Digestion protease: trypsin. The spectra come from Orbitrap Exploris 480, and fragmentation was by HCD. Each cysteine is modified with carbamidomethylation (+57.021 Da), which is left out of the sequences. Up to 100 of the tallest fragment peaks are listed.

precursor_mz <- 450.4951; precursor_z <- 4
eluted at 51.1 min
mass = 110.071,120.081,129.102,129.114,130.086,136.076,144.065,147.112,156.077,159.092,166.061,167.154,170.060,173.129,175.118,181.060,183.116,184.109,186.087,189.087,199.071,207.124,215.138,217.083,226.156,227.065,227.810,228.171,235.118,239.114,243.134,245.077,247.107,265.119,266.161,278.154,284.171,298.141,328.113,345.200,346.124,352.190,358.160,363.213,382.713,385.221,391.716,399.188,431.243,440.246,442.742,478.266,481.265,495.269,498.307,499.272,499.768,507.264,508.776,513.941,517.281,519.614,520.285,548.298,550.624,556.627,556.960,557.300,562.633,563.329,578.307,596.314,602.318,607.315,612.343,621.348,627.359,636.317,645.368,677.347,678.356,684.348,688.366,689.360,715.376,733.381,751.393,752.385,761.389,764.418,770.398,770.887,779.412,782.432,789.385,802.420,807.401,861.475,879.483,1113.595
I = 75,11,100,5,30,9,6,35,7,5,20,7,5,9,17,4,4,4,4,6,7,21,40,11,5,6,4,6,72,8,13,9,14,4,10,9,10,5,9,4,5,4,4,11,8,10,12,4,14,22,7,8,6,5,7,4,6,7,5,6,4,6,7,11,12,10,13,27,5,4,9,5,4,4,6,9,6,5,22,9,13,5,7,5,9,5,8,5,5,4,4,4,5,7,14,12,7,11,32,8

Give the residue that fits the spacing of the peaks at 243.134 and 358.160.
The two peaks differ by 115.026; this matches aspartate (D), residue mass 115.027.

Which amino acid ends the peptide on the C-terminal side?
K, that is, lysine.

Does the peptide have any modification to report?
No, none.

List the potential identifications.
* LEDTVKPHPHFLTHK (99%)

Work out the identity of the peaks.
* 110.071 = Imm-H
* 120.081 = Imm-F
* 129.102 = y1-H2O+
* 130.086 = y1-NH3+
* 147.112 = y1+
* 184.109 = y3-H2O++
* 189.087 = int DT-CO
* 199.071 = int DT-H2O
* 207.124 = int PH-CO
* 215.138 = a2+
* 217.083 = int DT
* 226.156 = int KP
* 227.065 = int ED-H2O
* 228.171 = int VK
* 235.118 = int PH
* 239.114 = int TH
* 243.134 = b2+
* 245.077 = int ED
* 266.161 = y2-H2O+
* 284.171 = y2+
* 328.113 = int EDT-H2O
* 346.124 = int EDT
* 358.160 = b3+
* 363.213 = int KPH
* 382.713 = y6-H2O++
* 385.221 = y3+
* 391.716 = y6++
* 431.243 = y7-H2O++
* 440.246 = y7++
* 495.269 = int PHFL
* 498.307 = y4+
* 499.768 = y8-H2O++
* 508.776 = y8++
* 519.614 = y13+++
* 548.298 = y9-H2O++
* 557.300 = y9++
* 562.633 = y14+++
* 612.343 = y10-H2O++
* 621.348 = y10++
* 627.359 = y5-H2O+
* 645.368 = y5+
* 733.381 = int PHFLTH
* 764.418 = y6-H2O+
* 770.398 = y13-NH3++
* 782.432 = y6+
* 861.475 = y7-H2O+
* 879.483 = y7+
* 1113.595 = y9+

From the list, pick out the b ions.
b2 and b3.

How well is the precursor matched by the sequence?
Taking 450.4954 as the calculated m/z, the error equals -0.7 ppm.

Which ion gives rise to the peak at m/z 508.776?
Peak at m/z 508.776, assigned y8++: the last 8 residues (HPHFLTHK), charge 2+.